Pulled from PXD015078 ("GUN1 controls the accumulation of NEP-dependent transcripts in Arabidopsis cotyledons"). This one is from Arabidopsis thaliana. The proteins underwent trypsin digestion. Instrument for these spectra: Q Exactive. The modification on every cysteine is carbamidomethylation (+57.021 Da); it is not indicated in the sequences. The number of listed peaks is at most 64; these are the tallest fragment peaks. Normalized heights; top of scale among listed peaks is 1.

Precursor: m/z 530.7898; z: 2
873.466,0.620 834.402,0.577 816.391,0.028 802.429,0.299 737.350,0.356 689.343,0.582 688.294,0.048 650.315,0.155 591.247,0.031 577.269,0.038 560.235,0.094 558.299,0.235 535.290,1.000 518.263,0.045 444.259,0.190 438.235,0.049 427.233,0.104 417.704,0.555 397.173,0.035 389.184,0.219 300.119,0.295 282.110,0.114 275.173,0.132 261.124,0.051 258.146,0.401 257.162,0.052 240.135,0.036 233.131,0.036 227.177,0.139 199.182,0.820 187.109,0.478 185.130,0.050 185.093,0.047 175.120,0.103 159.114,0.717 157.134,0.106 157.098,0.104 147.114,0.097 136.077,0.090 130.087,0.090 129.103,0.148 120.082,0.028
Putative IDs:
  LLPSDPYQK 70%
  ILPSDPYQK 25%
I/L variants: identical fragment masses.
Measured neutral mass: 1059.565 Da
Labelled peaks, taking the likeliest candidate: [(147.114, "y1"), (275.173, "y2"), (438.235, "y3"), (535.290, "y4"), (650.315, "y5"), (737.350, "y6"), (834.402, "y7"), (417.704, "y7++"), (227.177, "b2"), (129.103, "y1-H2O"), (130.087, "y1-NH3"), (257.162, "y2-H2O"), (258.146, "y2-NH3"), (518.263, "y4-NH3"), (816.391, "y7-H2O"), (199.182, "a2"), (157.098, "int. PS-CO"), (185.093, "int. PS"), (233.131, "int. PY-CO"), (261.124, "int. PY"), (282.110, "int. PSD-H2O"), (300.119, "int. PSD"), (389.184, "int. PYQ"), (397.173, "int. PSDP"), (560.235, "int. PSDPY"), (688.294, "int. PSDPYQ"), (136.077, "imm(Y)")]